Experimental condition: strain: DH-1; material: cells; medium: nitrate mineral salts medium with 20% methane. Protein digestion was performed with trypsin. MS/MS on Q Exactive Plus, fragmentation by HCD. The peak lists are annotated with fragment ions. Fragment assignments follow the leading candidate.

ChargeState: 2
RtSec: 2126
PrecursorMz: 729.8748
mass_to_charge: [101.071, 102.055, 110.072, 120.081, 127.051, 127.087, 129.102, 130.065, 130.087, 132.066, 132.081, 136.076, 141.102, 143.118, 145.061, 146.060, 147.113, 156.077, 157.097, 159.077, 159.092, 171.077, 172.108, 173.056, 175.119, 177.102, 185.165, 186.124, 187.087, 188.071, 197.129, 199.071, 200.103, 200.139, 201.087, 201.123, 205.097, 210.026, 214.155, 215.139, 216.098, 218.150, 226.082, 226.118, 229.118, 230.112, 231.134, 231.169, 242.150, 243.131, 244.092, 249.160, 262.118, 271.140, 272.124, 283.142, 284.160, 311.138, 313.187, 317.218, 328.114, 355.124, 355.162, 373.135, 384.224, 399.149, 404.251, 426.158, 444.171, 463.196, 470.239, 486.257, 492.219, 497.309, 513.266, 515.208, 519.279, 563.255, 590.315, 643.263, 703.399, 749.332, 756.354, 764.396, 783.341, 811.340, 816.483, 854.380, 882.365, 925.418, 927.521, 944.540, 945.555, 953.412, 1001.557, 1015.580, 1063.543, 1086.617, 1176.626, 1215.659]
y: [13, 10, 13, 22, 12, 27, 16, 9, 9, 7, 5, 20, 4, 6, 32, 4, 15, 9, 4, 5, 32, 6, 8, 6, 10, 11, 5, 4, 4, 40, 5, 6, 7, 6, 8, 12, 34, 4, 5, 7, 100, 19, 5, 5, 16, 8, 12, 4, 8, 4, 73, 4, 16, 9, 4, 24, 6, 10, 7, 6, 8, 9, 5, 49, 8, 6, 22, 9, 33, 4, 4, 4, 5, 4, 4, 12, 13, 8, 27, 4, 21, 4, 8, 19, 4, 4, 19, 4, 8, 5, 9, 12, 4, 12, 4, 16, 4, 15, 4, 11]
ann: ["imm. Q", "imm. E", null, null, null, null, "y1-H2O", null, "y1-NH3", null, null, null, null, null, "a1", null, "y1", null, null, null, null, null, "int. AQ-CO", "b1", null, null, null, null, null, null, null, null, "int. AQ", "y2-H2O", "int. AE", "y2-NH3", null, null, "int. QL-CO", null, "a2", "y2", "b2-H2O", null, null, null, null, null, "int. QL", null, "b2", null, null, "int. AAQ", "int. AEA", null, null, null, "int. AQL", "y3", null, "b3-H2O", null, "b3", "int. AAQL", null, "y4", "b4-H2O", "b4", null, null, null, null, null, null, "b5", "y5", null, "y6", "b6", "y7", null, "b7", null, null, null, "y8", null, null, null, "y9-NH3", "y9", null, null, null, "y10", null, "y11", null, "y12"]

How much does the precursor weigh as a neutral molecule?
1457.735 Da, found by subtracting 1.00728 from the m/z and multiplying the difference by 2.

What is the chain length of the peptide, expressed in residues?
Its length is 14 residues.

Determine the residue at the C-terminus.
Lysine, symbol K.

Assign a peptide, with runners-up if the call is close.
1) (+57.02)-DAEAAQLIADSVAK | fairly confident
2) D(+57.02)AEAAQLIADSVAK | doubtful
The site of the modification is ambiguous.

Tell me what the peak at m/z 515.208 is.
Peak at m/z 515.208, assigned b5: the first 5 residues (DAEAA), charge 1+.

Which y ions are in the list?
y1, y2, y3, y4, y5, y6, y7, y8, y9, y10, y11 and y12.

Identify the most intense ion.
mz=216.098; ion=a2; description=the first 2 residues (DA), charge 1+, minus CO

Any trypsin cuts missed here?
No, none.